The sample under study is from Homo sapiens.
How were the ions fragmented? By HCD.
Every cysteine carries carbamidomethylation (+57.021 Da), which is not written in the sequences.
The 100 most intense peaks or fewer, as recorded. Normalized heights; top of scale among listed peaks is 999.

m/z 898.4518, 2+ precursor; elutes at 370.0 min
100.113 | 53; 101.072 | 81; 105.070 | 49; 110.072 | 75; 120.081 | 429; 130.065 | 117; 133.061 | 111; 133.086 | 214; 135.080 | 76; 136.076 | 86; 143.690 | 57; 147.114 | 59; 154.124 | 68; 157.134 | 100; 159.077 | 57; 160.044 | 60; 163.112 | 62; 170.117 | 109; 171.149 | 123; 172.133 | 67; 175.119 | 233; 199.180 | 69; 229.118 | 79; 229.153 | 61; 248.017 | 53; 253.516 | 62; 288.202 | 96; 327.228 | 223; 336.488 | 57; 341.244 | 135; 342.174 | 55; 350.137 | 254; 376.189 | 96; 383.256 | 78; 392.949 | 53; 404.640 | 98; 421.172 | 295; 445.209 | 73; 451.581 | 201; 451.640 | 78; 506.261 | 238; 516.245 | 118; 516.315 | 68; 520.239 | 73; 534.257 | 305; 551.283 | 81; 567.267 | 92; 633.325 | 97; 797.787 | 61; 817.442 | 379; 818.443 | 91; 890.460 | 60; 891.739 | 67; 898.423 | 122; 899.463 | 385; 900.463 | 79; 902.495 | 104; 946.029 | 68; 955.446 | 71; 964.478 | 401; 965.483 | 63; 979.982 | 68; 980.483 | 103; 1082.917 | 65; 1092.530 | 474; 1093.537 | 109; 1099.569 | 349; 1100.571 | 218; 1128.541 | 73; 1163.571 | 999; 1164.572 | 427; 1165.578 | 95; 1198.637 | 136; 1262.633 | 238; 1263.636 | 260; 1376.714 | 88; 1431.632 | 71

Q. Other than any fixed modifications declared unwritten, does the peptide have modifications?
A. Yes, list oxidation on M9.

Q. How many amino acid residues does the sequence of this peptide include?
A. 16 residues long.

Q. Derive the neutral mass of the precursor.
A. Multiplying (m/z − 1.00728) by 2 gives a neutral mass of 1794.889 Da.

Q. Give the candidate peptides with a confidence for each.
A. {"ASFDLVAQM[Oxidation]TAEDLLR": "99%"}

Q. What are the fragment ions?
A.
y1+: 175.119
y2+: 288.202
y4+: 516.315
y7+: 817.442
y8+: 964.478
y9+: 1092.530
y10+: 1163.571
y11+: 1262.633
b2+: 159.077
b4+: 421.172
b5+: 534.257
b6+: 633.325
y10-CH4SO+: 1099.569
y11-CH4SO+: 1198.637
b5-H2O+: 516.245
a5+: 506.261
int. DL: 229.118
int. SFD: 350.137
int. FDL: 376.189
Imm-Q: 101.072
Imm-F: 120.081
y7+ M+1: 818.443
y8+ M+1: 965.483
y9+ M+1: 1093.537
y10-CH4SO+ M+1: 1100.571
y10+ M+1: 1164.572
y10+ M+2: 1165.578
y11+ M+1: 1263.636

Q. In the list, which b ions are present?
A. b2, b4, b5 and b6.

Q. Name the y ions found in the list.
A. y1, y2, y4, y7, y8, y9, y10 and y11.

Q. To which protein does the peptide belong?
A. Ephrin type-B receptor 3 (EPHB3, P54753), residues 952 to 967.

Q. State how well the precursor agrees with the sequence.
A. From the calculated m/z, 898.4484, an error of +3.8 ppm follows.